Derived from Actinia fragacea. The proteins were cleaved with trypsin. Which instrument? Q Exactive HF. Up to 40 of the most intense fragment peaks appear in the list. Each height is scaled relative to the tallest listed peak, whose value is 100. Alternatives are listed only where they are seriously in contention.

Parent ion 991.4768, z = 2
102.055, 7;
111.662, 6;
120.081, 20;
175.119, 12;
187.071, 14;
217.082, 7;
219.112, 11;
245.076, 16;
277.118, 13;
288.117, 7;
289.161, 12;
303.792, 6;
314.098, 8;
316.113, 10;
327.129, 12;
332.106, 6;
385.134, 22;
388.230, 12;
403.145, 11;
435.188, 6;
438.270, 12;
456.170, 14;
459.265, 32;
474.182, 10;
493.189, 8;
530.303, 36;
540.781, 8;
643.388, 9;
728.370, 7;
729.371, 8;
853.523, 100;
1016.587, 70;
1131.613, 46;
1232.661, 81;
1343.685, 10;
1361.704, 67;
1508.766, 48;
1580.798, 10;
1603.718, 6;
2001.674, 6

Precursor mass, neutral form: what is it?
It is 1980.939 Da, since (m/z − 1.00728) × 2 gives that value.

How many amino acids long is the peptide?
Residue count: 18.

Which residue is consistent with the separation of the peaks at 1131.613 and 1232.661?
For a gap of 101.048, the match is threonine (T), with residue mass 101.048.

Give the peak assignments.
ion	m/z
y1	175.119
y2	289.161
y3	388.230
y4	459.265
y5	530.303
y6	643.388
y8	853.523
y9	1016.587
y10	1131.613
y11	1232.661
y12	1361.704
y13	1508.766
b2	187.071
b3	316.113
b4	403.145
b5	474.182
y12-H2O	1343.685
b4-H2O	385.134
b5-H2O	456.170
a3	288.117
int ES	217.082
int AF	219.112
int DE	245.076
int FE	277.118
int DES-H2O	314.098
int DES	332.106
int ESAF	435.188
int FETD	493.189
imm. E	102.055
imm. F	120.081

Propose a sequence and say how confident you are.
ADESAFETDYPLLAAVNR, firm

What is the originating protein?
Aminopeptidase W07G4.4 (LOC116302420, A0A6P8IMG4, Actinia tenebrosa), residues 213 to 230.

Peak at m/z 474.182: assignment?
m/z 474.182 is assigned as b5, that is, the first 5 residues (ADESA), charge 1+.